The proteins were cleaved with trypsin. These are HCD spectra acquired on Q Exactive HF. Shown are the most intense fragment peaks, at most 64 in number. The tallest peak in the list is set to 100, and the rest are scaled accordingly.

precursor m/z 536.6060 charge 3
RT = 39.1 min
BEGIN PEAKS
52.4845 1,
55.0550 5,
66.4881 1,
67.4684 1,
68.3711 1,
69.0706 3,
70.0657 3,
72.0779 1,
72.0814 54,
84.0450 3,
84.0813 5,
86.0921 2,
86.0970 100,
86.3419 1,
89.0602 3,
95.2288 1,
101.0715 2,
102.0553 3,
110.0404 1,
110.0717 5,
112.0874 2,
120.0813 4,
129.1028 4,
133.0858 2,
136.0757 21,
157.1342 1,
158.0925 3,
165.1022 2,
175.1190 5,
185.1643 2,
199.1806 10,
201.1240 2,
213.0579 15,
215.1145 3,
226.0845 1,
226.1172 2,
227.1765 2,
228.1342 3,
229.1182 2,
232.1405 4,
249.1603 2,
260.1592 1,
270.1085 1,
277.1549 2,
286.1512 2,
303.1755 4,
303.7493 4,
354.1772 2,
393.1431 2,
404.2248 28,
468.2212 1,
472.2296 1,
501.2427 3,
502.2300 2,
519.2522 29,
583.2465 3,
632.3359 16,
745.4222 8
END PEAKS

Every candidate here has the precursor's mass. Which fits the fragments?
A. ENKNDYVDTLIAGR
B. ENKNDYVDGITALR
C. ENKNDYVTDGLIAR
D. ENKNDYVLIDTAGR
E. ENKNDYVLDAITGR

Candidate D.

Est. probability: 0.99
Assignments: Imm-V 72.0814 | Imm-E-H2O 84.0450 | Imm-K-NH3 84.0813 | Imm-L/I 86.0970 | a1 102.0553 | Imm-R-NH3 112.0874 | Imm-Y 136.0757 | y1-NH3 158.0925 | y1 175.1190 | internal LI-CO 199.1806 | internal ID-CO 201.1240 | y2-NH3 215.1145 | b2-H2O 226.0845 | internal LI 227.1765 | internal ID 229.1182 | y2 232.1405 | y3-NH3 286.1512 | y3 303.1755 | b3-H2O 354.1772 | internal NDY 393.1431 | y4 404.2248 | b4-H2O 468.2212 | y5-H2O 501.2427 | y5-NH3 502.2300 | y5 519.2522 | b5-H2O 583.2465 | y6 632.3359 | y7 745.4222